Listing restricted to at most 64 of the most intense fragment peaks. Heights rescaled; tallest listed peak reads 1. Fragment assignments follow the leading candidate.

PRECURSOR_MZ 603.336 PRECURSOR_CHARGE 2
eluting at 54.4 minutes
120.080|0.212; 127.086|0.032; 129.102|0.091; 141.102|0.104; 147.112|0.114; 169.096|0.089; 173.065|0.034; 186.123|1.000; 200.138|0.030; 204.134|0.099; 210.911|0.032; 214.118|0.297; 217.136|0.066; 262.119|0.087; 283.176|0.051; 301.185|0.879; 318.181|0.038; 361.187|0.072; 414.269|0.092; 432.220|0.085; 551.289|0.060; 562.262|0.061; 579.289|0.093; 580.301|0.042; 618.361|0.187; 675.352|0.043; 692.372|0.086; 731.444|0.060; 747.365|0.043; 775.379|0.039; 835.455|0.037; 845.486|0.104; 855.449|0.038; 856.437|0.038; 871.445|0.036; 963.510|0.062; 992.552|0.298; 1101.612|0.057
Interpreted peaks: y1 147.112, y2 204.134, y3 301.185, y4 414.269, y6 618.361, y7 731.444, y8 845.486, y9 992.552, b2 214.118, b3 361.187, y1-H2O 129.102, y3-H2O 283.176, b7-NH3 775.379, a2 186.123, int FN 262.119, int LGF 318.181, int FNLG 432.220, Imm-F 120.080
ID: NVFNLGFIPGK (confidence 0.99)
Mods: none | Theoretical neutral mass: 1204.6604 Da | Bonds covered: 8 of 10 | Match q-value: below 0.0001 | Organism: Caenorhabditis elegans

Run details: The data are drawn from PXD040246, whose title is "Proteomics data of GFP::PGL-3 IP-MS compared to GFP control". Taxon: Caenorhabditis elegans. The sample: material: embryos; treatment: heat stress (26 °C); extract: GFP-Trap immunoprecipitation. The digesting enzyme was trypsin. Note that the data were acquired on Orbitrap Exploris 480 with HCD fragmentation.